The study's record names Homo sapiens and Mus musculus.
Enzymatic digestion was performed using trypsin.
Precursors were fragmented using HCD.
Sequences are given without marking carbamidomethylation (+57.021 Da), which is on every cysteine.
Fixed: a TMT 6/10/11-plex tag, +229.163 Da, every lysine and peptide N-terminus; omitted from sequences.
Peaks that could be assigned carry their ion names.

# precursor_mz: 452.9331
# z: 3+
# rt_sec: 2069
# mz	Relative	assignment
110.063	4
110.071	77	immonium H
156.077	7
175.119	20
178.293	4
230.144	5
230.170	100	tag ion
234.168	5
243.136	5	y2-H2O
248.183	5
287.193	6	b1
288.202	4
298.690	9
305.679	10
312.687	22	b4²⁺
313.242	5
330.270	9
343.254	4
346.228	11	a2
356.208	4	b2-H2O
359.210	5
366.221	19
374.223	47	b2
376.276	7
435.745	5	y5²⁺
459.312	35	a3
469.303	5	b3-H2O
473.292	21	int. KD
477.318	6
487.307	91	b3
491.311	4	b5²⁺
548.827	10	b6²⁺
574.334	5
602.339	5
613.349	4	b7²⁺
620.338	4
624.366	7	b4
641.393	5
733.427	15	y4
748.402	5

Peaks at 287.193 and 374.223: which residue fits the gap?
Spacing 87.030 -> serine (S), residue mass 87.032.

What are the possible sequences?
GSLHKDEL (very high, 99%)

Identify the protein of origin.
Prolyl 3-hydroxylase 1 (P3h1, Q3V1T4, Mus musculus), residues 732 to 739.

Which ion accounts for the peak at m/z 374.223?
You are looking at b2 at m/z 374.223, which corresponds to the first 2 residues (GS), charge 1+.